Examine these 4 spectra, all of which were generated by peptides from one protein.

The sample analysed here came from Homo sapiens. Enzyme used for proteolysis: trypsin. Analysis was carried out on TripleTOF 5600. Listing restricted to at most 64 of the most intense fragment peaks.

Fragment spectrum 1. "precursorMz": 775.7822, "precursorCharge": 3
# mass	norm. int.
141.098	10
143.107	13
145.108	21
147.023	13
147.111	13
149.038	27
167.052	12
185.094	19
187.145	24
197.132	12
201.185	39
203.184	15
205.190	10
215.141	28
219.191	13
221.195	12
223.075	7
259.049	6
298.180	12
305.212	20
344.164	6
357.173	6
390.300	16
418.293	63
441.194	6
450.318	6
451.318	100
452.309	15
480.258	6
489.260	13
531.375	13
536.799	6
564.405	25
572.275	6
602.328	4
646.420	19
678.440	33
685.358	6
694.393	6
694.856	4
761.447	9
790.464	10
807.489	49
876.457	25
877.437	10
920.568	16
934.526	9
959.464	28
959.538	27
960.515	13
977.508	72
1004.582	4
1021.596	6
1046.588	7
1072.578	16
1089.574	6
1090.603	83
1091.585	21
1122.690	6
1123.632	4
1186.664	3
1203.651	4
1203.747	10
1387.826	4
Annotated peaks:
m/z 451.318: y(1)+ +K[+304.2054]
m/z 564.405: y(2)+ +L
m/z 678.440: y(3)+ +N
m/z 807.489: y(4)+ +E
m/z 920.568: y(5)+ +L
m/z 418.293: b(1)+ +[+304.2054]-I
m/z 531.375: b(2)+ +L
m/z 646.420: b(3)+ +D
m/z 761.447: b(4)+ +D
m/z 876.457: b(5)+ +D
m/z 977.508: b(6)+ +T
m/z 1090.603: b(7)+ +I
m/z 790.464: y(4)-NH3+
m/z 1004.582: y(6)-NH3+
m/z 1072.578: b(7)-H2O+
m/z 390.300: a(1)+
m/z 305.212: whole tag
Match: [+304.2054]-ILDDDTIITTLENLK[+304.2054]
Probability correct: 99%

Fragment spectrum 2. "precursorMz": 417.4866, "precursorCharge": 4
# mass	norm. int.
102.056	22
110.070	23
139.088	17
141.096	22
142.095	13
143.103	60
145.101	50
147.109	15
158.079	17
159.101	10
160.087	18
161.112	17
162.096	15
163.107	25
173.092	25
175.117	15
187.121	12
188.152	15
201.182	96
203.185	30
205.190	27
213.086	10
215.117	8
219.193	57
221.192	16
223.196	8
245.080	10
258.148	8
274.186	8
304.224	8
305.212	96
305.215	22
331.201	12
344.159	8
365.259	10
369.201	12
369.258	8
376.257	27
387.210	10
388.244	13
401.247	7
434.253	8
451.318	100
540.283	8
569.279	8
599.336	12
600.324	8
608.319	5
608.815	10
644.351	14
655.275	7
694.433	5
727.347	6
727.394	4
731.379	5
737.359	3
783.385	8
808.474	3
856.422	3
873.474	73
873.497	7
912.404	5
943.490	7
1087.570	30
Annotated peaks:
m/z 451.318: y(1)+ +K[+304.2054]
m/z 331.201: b(3)++ +[+304.2054]-AER
m/z 873.474: b(5)+ +PD
m/z 1087.570: b(7)+ +VD
m/z 608.815: b(8)++ +E
m/z 102.056: imm E
m/z 305.212: whole tag
Match: [+304.2054]-AERPDVDEK[+304.2054]
Probability correct: 95%

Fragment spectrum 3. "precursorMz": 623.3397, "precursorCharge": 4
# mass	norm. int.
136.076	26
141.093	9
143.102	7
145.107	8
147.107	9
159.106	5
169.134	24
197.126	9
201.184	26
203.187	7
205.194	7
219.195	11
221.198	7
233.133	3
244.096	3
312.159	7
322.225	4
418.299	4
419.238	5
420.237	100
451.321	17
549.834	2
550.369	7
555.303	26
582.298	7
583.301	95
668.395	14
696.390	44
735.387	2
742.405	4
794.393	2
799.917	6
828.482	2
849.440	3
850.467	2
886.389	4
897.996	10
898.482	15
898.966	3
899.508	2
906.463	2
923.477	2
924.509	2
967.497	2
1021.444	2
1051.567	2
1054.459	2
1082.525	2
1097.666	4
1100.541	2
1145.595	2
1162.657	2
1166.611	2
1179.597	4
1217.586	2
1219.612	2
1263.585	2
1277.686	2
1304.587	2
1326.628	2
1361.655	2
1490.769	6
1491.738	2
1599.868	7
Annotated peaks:
m/z 451.321: y(1)+ +K[+304.2054]
m/z 828.482: y(4)+ +DYV
m/z 1097.666: y(6)+ +LR
m/z 742.405: y(9)++ +QEE
m/z 799.917: y(10)++ +D
m/z 849.440: y(11)++ +V
m/z 897.996: y(12)++ +P
m/z 420.237: b(1)+ +[+304.2054]-D
m/z 583.301: b(2)+ +Y
m/z 696.390: b(3)+ +I
m/z 555.303: a(2)+
m/z 668.395: a(3)+
m/z 136.076: imm Y
Match: [+304.2054]-DYIPVDQEELRDYVK[+304.2054]
Probability correct: 99%

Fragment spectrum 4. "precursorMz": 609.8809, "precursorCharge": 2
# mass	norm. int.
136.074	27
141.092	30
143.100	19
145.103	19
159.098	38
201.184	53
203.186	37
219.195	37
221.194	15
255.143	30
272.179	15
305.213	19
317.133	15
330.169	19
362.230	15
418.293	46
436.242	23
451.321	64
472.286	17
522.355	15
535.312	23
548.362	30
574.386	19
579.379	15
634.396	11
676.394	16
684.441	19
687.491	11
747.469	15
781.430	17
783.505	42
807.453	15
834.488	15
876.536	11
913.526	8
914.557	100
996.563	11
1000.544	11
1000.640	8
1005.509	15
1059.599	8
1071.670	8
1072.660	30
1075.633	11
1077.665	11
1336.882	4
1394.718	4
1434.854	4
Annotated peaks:
m/z 472.286: y(4)+
m/z 684.441: y(6)+ +VL
m/z 783.505: y(7)+ +V
m/z 535.312: b(2)+ +[+304.2054]-MV
m/z 634.396: b(3)+ +V
m/z 747.469: b(4)+ +L
m/z 255.143: y(2)-NH3+
m/z 305.213: whole tag
Match: [+304.2054]-MVVLSLPR
Probability correct: 98%

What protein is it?
Cytoplasmic dynein 1 heavy chain 1 (DYNC1H1, Q14204).